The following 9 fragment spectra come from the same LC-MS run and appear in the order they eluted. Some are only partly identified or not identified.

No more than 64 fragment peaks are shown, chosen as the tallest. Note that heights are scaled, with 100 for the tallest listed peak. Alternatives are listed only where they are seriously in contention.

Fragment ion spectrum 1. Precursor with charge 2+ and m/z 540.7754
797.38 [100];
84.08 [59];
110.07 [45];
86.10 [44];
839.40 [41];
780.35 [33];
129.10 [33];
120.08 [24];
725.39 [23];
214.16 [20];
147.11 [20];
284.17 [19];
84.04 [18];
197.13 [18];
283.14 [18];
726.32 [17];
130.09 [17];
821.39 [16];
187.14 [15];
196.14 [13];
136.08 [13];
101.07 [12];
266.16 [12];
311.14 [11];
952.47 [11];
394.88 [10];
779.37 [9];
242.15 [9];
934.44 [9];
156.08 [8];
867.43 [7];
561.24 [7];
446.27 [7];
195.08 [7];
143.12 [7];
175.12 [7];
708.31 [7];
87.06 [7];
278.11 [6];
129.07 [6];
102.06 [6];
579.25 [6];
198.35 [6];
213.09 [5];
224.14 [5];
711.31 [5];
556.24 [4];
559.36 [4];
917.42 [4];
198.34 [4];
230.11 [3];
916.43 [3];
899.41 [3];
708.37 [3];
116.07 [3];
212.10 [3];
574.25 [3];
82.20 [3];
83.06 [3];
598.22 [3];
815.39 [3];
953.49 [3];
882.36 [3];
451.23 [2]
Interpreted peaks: 84.04 (immonium Q-NH3) | 84.08 (immonium K-NH3) | 86.10 (immonium L/I) | 101.07 (a1) | 110.07 (immonium H) | 120.08 (immonium F) | 129.10 (y1-H2O) | 130.09 (y1-NH3) | 147.11 (y1) | 214.16 (a2) | 224.14 (b2-H2O) | 242.15 (b2) | 266.16 (y2-H2O) | 284.17 (y2) | 561.24 (y5-H2O) | 579.25 (y5) | 708.31 (y6-H2O) | 726.32 (y6) | 779.37 (b7-H2O) | 780.35 (b7-NH3) | 797.38 (b7) | 821.39 (y7-H2O) | 839.40 (y7) | 916.43 (b8-H2O) | 917.42 (b8-NH3) | 934.44 (b8)
Putative IDs:
1) QLLFSADHK plus a sodium ion in place of a proton (+21.982 Da), site not determined - 0.90
Observed mass: 1079.536 Da

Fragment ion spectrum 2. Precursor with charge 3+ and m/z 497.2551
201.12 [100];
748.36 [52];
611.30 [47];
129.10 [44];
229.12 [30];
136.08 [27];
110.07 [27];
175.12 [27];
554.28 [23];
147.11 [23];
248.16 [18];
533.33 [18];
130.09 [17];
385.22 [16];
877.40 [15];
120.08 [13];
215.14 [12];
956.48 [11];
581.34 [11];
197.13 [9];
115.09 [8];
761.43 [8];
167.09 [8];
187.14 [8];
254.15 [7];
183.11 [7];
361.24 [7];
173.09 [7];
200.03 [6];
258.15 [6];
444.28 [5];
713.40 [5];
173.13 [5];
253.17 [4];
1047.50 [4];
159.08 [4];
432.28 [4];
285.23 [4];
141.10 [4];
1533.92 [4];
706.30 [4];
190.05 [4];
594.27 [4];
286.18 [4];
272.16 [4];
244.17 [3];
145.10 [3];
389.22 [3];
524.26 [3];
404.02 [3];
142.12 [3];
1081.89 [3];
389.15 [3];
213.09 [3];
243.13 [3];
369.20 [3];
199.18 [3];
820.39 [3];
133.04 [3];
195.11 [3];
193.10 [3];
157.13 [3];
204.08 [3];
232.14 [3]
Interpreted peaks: 110.07 (immonium H) | 159.08 (internal-TG) | 175.12 (y1) | 187.14 (internal-LT-CO) | 197.13 (internal-LT-H2O) | 201.12 (a2) | 215.14 (internal-LT) | 229.12 (b2) | 243.13 (internal-LE) | 254.15 (internal-LTG-H2O) | 272.16 (internal-LTG) | 369.20 (y2) | 524.26 (y10^2) | 554.28 (y5) | 594.27 (y6-NH3) | 611.30 (y6) | 748.36 (y7) | 877.40 (y8) | 1047.50 (y10)
Putative IDs:
1) DLLTGLEHGGGAH[+57.0215]R - 0.75
Observed mass: 1488.743 Da

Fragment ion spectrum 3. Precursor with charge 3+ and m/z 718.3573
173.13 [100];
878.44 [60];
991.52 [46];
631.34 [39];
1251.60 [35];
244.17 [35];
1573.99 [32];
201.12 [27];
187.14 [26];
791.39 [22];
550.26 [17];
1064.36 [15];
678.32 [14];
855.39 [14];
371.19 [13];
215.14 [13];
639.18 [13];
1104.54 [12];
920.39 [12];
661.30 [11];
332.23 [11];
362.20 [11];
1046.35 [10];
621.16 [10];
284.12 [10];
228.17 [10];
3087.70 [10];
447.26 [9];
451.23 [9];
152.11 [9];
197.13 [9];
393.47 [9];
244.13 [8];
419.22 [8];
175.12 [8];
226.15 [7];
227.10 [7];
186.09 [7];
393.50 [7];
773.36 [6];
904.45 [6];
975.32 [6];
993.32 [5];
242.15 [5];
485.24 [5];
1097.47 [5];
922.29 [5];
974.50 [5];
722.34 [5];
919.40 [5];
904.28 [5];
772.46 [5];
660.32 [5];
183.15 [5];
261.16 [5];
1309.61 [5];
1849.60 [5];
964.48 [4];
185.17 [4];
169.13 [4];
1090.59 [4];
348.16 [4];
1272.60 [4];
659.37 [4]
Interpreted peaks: 173.13 (a2) | 201.12 (b2) | 332.23 (y3) | 348.16 (internal-FEA) | 447.26 (y4) | 631.34 (y6) | 773.36 (y7-H2O) | 904.45 (y8) | 1104.54 (y10) | 1251.60 (y11)
Putative IDs:
1) SIGQGATSTVFEALC[+57.0215]PSN[+0.9840]GKK - 0.85
PTMs: carbamidomethylation on C15 and deamidation on N18
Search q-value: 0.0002
Observed mass: 2152.050 Da

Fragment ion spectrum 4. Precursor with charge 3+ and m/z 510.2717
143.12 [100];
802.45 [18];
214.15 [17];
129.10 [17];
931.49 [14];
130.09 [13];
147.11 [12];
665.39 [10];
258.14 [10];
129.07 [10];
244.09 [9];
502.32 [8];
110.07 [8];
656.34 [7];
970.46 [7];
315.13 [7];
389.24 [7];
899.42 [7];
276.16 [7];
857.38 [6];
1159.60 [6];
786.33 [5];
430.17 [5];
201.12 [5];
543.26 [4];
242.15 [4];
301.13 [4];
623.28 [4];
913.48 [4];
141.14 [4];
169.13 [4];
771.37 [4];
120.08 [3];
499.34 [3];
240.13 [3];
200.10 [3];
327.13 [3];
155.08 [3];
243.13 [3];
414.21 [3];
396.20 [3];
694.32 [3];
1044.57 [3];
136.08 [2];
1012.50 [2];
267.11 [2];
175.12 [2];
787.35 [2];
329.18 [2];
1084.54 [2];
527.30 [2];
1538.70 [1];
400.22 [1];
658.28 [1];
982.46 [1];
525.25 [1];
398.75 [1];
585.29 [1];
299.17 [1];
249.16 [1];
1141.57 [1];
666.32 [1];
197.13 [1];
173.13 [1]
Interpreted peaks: 110.07 (immonium H) | 129.07 (internal-AG) | 129.10 (y1-H2O) | 130.09 (y1-NH3) | 136.08 (immonium Y) | 143.12 (a1) | 147.11 (y1) | 200.10 (internal-AGA) | 214.15 (a2) | 242.15 (b2) | 243.13 (internal-IE) | 244.09 (internal-GAD) | 258.14 (y2-H2O) | 267.11 (internal-EH) | 276.16 (y2) | 299.17 (b3) | 301.13 (internal-HY) | 315.13 (internal-AGAD) | 389.24 (y3) | 414.21 (internal-HYL) | 430.17 (internal-EHY) | 502.32 (y4) | 527.30 (internal-HYLL) | 543.26 (internal-IEHY) | 665.39 (y5) | 802.45 (y6) | 913.48 (y7-H2O) | 931.49 (y7) | 1044.57 (y8) | 1159.60 (y9)
Putative IDs:
1) [+57.0215]-IAGADIEHYLLEK - 0.75
Observed mass: 1527.793 Da

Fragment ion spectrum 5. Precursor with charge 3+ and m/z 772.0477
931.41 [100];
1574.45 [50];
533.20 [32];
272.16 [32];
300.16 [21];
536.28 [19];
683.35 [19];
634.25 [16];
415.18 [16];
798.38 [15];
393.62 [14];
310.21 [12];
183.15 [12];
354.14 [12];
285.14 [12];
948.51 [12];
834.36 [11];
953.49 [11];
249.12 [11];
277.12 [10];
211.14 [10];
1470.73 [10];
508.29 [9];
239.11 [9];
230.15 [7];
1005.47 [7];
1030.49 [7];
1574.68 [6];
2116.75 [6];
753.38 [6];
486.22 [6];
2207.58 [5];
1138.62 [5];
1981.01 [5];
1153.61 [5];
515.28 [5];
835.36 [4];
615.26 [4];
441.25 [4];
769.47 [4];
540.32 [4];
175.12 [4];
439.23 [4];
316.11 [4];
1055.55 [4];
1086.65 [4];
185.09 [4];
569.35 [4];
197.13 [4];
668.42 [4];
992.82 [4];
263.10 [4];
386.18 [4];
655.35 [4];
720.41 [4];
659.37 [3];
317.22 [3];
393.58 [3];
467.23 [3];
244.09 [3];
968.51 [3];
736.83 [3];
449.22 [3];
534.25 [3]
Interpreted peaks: 183.15 (internal-PI-CO) | 185.09 (internal-PS) | 197.13 (internal-VP) | 211.14 (internal-PI) | 230.15 (internal-TK) | 239.11 (internal-TH) | 263.10 (internal-FD) | 272.16 (a2) | 285.14 (internal-HF) | 300.16 (b2) | 310.21 (internal-PIV) | 316.11 (internal-EDA) | 386.18 (internal-THF) | 415.18 (b3) | 439.23 (internal-SITH) | 441.25 (internal-PIVM) | 486.22 (b4) | 533.20 (y4) | 536.28 (internal-PSITH) | 540.32 (internal-PIVMV) | 615.26 (b5) | 634.25 (y5) | 683.35 (internal-PSITHF) | 834.36 (y7) | 931.41 (y8) | 1030.49 (y9) | 1153.61 (b10) | 1470.73 (y13)
Putative IDs:
1) [+57.0215]-LEDAETKPIVMVPSITHFDD - 0.75
Observed mass: 2313.121 Da

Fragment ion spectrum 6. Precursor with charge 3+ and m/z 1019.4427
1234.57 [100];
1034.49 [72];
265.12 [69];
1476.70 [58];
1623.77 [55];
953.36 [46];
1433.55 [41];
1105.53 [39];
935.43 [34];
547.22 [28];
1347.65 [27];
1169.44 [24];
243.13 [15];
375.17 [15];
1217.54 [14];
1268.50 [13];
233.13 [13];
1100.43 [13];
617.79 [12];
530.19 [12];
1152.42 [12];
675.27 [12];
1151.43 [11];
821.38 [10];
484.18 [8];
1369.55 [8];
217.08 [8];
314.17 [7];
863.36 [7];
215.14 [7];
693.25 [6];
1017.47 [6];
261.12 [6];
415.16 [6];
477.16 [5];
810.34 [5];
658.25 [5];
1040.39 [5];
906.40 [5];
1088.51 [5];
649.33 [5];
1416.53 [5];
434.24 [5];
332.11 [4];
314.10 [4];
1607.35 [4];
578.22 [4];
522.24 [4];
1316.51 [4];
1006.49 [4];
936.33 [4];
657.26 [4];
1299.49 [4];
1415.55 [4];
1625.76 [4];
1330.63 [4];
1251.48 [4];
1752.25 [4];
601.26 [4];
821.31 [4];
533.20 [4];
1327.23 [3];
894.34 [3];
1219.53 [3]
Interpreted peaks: 215.14 (internal-EL-CO) | 217.08 (internal-SE) | 233.13 (internal-PY-CO) | 243.13 (internal-EL) | 261.12 (internal-PY) | 265.12 (y2) | 314.10 (internal-DSE-H2O) | 314.17 (internal-AEL) | 332.11 (internal-DSE) | 375.17 (internal-PYN) | 415.16 (internal-QGDN) | 434.24 (b4) | 522.24 (internal-FPYN) | 547.22 (internal-PYNGD) | 578.22 (y5-H2O) | 617.79 (b12^2) | 649.33 (b6) | 675.27 (internal-PYNGDQ) | 821.38 (b8) | 935.43 (b9) | 1006.49 (a10) | 1017.47 (b10-NH3) | 1034.49 (b10) | 1105.53 (b11) | 1217.54 (b12-NH3) | 1234.57 (b12) | 1330.63 (b13-NH3) | 1347.65 (b13) | 1369.55 (y12-CH4SO) | 1415.55 (y12-H2O) | 1416.53 (y12-NH3) | 1433.55 (y12) | 1476.70 (b14) | 1623.77 (b15)
Putative IDs:
1) KASFSQGDNVAELEFPYNGDQYDSEVM[+15.9949] - 0.80
2) KASFSQGDNVAELEFP[+15.9949]YNGDQYDSEVM - 0.10
Observed mass: 3055.306 Da

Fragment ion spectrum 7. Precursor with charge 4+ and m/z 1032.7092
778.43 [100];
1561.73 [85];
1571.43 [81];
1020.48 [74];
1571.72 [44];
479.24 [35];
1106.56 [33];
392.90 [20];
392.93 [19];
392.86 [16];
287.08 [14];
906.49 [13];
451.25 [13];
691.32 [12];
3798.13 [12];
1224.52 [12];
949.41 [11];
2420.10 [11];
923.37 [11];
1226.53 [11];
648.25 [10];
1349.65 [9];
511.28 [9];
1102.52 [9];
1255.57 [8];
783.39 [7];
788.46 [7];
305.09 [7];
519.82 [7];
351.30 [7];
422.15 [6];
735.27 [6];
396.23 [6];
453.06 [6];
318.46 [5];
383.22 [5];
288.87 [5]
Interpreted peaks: 287.08 (internal-C[+57.0215]GS-H2O) | 305.09 (internal-C[+57.0215]GS) | 383.22 (y3) | 479.24 (internal-PPFH) | 511.28 (y4) | 648.25 (internal-PC[+57.0215]ENF) | 691.32 (internal-PPFHPD) | 778.43 (y7) | 906.49 (y8) | 949.41 (b8) | 1020.48 (y18^2) | 1106.56 (y10) | 1224.52 (b10) | 1255.57 (y22^2) | 1349.65 (y12) | 1561.73 (y14)
Putative IDs:
1) TISPC[+57.0215]ENFFQYAC[+57.0215]GSYYPPFHPDQN[+0.9840]AEQPAVQAHR - 0.80
2) TISPC[+57.0215]ENFFQYAC[+57.0215]GSYYPPFHPDQ[+0.9840]NAEQPAVQAHR - 0.10
Observed mass: 4126.808 Da

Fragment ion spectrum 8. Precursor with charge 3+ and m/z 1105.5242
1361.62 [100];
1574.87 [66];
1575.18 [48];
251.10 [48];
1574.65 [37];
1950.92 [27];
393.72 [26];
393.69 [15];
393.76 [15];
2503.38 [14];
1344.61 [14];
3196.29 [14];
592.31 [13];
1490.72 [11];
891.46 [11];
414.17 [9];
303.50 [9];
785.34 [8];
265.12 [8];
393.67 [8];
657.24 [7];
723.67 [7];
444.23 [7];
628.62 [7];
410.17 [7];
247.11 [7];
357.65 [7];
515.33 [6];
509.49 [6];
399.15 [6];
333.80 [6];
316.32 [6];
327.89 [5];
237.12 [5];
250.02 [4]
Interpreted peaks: 251.10 (b2) | 414.17 (b3) | 592.31 (y5) | 891.46 (y8) | 1344.61 (y12-NH3) | 1361.62 (y12)
Putative IDs:
1) SYYTTTESGLFIFN[+0.9840]SLKPEDEGELTC[+57.0215]IAK - 0.40
2) SYYTTTESGLFIFNSLKPEDEGELTC[+57.0215]IAK isolated at M+1 - 0.20
Observed mass: 3313.551 Da

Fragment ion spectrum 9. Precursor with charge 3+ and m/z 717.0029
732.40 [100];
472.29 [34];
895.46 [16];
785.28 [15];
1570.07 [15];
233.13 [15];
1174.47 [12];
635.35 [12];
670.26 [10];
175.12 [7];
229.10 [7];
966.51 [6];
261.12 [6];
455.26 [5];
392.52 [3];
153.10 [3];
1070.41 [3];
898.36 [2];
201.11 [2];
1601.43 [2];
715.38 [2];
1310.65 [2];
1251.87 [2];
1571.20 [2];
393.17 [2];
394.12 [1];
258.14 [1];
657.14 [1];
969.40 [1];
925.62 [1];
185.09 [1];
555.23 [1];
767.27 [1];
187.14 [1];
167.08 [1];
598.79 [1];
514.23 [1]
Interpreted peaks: 167.08 (internal-PS-H2O) | 175.12 (y1) | 185.09 (internal-PS) | 201.11 (internal-PM-CO) | 229.10 (internal-PM) | 233.13 (internal-YP-CO) | 258.14 (a3) | 261.12 (internal-YP) | 394.12 (internal-YDD) | 455.26 (y4-NH3) | 472.29 (y4) | 514.23 (b5) | 555.23 (internal-PMYY) | 635.35 (y5) | 670.26 (internal-PMYYD) | 715.38 (y6-NH3) | 732.40 (y6) | 785.28 (internal-PMYYDD) | 895.46 (y7) | 966.51 (y8) | 1070.41 (b9)
Putative IDs:
1) N[+0.9840]GIPMYYDDLAYPYPSIR - 0.85
PTMs: deamidation on N1
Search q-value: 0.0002
Observed mass: 2147.987 Da

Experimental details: Species sampled: Schistosoma mansoni. The study maps the proteins of the esophagus and gut of adult Schistosoma mansoni to find vaccine candidates targeted by protective immunity. Dissected esophageal fragments and male heads were compared by shotgun proteomics with the posterior third of the male body, used as a reference proteome for relative quantification. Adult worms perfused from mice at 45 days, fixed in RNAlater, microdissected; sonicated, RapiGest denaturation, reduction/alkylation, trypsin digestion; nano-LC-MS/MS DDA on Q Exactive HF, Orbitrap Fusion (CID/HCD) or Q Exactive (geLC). Recorded for this sample: material: esophageal fragment; time: adult, 45 days after mouse infection. The protein sample was treated with trypsin for digestion.